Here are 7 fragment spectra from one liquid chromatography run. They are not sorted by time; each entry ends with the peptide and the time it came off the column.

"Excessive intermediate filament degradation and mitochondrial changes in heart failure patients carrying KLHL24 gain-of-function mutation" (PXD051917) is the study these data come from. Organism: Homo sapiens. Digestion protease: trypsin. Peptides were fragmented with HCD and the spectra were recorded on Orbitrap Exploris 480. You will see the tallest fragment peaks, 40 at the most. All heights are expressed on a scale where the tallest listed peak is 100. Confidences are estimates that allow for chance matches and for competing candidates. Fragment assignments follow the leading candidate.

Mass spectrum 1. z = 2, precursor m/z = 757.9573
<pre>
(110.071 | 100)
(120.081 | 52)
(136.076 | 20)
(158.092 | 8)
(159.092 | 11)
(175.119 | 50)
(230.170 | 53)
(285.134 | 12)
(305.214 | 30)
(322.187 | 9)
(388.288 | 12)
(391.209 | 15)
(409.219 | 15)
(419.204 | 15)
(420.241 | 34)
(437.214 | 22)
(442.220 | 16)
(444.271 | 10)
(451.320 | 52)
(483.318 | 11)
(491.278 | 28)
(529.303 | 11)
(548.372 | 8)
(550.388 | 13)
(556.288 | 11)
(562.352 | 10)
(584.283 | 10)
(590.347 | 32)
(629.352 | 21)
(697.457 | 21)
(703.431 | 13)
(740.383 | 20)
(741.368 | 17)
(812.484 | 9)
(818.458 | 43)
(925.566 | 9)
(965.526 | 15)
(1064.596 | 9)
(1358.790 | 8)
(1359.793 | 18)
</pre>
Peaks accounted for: 120.081: imm(F) | 451.320: y1 | 818.458: b5 | 420.241: b1 | 590.347: b3 | 305.214: intact tag | 491.278: b2 | 697.457: y3 | 965.526: b6 | 550.388: y2 | 703.431: b4 | 562.352: a3 | 1064.596: b7 | 812.484: y4 | 925.566: y5
Rank 1: (+304.21)-DAVLDFVK(+304.21)
Confidence: secure
Other candidates: nothing close
Eluted at 108.7 min

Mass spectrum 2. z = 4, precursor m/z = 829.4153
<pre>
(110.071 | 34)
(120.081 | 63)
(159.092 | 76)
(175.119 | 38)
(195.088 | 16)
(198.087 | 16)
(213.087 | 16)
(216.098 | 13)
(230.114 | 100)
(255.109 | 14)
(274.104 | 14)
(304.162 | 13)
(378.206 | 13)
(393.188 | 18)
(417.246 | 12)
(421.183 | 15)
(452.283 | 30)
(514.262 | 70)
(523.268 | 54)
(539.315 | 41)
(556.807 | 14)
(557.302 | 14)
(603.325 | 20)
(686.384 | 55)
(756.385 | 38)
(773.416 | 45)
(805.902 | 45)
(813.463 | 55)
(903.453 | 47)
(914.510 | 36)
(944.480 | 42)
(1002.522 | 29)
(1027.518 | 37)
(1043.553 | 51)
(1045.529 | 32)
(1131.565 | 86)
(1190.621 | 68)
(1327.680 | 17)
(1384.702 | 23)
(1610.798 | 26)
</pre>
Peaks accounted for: 159.092: imm(W) | 1190.621: y9 | 120.081: imm(F) | 686.384: b3 | 813.463: y6 | 1043.553: y8 | 805.902: y13^2+ | 773.416: b4 | 944.480: b6 | 539.315: b2 | 175.119: y1 | 1027.518: b7-18 | 914.510: y7 | 110.071: imm(H) | 1045.529: b7 | 452.283: b1 | 1610.798: y13 | 1384.702: y11 | 603.325: y4 | 1327.680: y10 | 213.087: int. DP | 198.087: int. NT-18 | 195.088: int. GH | 421.183: int. PEGH | 274.104: int. SAD | 304.162: y2 | 216.098: int. NT | 417.246: y3
Rank 1: (+304.21)-FSFSGNTLVSSSADPEGHFETPIWIER
Confidence: secure
Other candidates: nothing close
Eluted at 123.1 min

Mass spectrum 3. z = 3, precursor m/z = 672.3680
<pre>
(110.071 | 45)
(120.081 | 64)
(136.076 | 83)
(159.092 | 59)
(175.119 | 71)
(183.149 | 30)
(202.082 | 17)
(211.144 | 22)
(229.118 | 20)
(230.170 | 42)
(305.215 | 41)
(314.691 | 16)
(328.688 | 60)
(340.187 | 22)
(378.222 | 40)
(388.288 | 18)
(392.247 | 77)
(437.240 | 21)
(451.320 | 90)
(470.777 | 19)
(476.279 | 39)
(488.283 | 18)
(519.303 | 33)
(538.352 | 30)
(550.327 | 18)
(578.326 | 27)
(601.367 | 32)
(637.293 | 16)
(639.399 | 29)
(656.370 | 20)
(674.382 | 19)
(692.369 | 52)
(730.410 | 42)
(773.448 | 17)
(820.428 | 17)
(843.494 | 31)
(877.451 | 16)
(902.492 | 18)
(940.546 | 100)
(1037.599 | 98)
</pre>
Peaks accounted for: 940.546: y8 | 1037.599: y9 | 392.247: b1 | 175.119: y1 | 159.092: imm(W) | 692.369: b3 | 730.410: y6 | 305.215: intact tag | 519.303: y9^2+ | 601.367: y5 | 843.494: y7 | 183.149: int. PL-28 | 578.326: b2 | 340.187: int. PLE | 211.144: int. PL | 437.240: int. PPLE | 470.777: y8^2+ | 488.283: y4 | 550.327: a2 | 820.428: b4 | 877.451: b5
Rank 1: (+304.21)-SWNQGTPPLELLAER
Confidence: secure
Other candidates: nothing close
Eluted at 115.4 min

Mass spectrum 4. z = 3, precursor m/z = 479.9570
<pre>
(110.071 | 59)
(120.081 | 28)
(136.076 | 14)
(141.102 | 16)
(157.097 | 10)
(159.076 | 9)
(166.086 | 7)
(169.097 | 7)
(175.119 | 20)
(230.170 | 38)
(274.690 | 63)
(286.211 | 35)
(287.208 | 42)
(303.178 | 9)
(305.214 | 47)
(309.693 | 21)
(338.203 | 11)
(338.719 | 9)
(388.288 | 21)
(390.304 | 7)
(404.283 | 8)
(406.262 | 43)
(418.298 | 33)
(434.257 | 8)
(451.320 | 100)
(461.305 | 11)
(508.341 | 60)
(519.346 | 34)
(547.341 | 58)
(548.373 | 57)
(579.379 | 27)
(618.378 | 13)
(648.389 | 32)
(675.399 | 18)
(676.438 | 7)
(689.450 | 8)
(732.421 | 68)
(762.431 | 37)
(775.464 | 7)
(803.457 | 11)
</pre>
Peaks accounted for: 451.320: y1 | 732.421: b5 | 274.690: y2^2+ | 547.341: b2 | 548.373: y2 | 305.214: intact tag | 519.346: a2 | 418.298: b1 | 309.693: y3-17^2+ | 675.399: b4 | 618.378: b3 | 803.457: b6 | 159.076: int. AS | 390.304: a1 | 775.464: a6
Rank 1: (+304.21)-LEAGGASPK(+304.21)
Confidence: secure
Other candidates: nothing close
Eluted at 69.2 min

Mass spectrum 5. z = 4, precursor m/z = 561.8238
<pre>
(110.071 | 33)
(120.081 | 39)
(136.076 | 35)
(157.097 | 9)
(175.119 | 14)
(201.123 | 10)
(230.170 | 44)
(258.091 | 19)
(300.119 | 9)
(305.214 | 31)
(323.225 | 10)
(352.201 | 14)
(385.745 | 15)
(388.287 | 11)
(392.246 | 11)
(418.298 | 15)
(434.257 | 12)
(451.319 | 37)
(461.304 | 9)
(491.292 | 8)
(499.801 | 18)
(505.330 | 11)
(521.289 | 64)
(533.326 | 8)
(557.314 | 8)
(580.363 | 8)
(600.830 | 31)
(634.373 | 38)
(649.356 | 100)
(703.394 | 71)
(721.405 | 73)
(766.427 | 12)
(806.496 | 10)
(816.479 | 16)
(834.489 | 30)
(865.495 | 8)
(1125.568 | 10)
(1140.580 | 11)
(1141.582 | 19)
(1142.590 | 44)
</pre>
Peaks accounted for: 649.356: y8^2+ | 721.405: b4 | 703.394: b4-18 | 521.289: b2 | 634.373: b3 | 451.319: y1 | 136.076: imm(Y) | 305.214: intact tag | 600.830: y7^2+ | 834.489: b5 | 499.801: y5^2+ | 816.479: b5-18 | 385.745: y3^2+ | 434.257: y4-18^2+ | 392.246: b1 | 201.123: int. IS | 806.496: a5 | 300.119: int. PSD | 557.314: y6^2+ | 491.292: y5-17^2+
Rank 1: (+304.21)-SEISLLPSDIDRYK(+304.21)
Confidence: secure
Other candidates: nothing close
Eluted at 105.0 min

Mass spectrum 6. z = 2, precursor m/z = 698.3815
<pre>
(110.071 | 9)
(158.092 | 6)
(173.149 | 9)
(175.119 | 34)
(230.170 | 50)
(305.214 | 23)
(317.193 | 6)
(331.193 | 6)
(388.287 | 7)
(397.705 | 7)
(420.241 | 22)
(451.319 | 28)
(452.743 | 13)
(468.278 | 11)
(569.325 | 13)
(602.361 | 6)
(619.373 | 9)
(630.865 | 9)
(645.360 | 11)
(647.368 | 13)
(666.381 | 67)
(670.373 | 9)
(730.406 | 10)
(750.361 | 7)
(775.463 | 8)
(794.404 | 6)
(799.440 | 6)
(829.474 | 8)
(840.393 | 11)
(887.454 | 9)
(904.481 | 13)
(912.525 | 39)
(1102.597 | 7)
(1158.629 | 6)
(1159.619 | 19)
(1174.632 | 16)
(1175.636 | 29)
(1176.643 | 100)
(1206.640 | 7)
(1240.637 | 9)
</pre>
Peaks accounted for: 666.381: precursor-64^2+ | 912.525: y9-64 | 175.119: y1 | 305.214: intact tag | 420.241: b1 | 647.368: b3 | 730.406: b4-64 | 619.373: a3 | 829.474: b5-64 | 158.092: y1-17 | 602.361: y6 | 317.193: y3 | 794.404: b4 | 799.440: y8-64
Rank 1: (+304.21)-DLNM(+15.99)VVSAAR
Confidence: secure
Other candidates: nothing close
Eluted at 78.5 min

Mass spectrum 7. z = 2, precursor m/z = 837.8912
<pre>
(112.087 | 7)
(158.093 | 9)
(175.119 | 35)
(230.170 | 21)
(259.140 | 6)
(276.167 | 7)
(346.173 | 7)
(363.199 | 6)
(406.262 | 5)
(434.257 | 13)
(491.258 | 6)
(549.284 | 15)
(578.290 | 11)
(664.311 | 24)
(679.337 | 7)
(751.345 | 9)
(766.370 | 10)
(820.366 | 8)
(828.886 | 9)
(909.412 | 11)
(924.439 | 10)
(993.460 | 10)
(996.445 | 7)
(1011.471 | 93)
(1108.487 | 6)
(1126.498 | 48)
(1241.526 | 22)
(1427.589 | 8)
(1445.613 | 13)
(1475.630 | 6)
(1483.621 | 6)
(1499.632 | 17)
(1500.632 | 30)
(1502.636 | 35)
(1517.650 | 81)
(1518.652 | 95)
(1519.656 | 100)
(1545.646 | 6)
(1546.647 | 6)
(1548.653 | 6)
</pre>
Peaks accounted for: 1011.471: y10 | 1126.498: y11 | 175.119: y1 | 664.311: b3 | 1241.526: y12 | 549.284: b2 | 434.257: b1 | 578.290: y5 | 909.412: b6 | 924.439: y9 | 993.460: y10-18 | 766.370: y7 | 158.093: y1-17 | 828.886: precursor-18^2+ | 751.345: b4 | 820.366: b5-18 | 276.167: y2 | 996.445: b7 | 346.173: y3-17 | 112.087: imm(R-17) | 679.337: y6 | 363.199: y3 | 259.140: y2-17 | 491.258: y4 | 1108.487: y11-18 | 406.262: a1
Rank 1: (+304.21)-EDDSSASTSQSTR
Confidence: secure
Other candidates: nothing close
Eluted at 33.6 min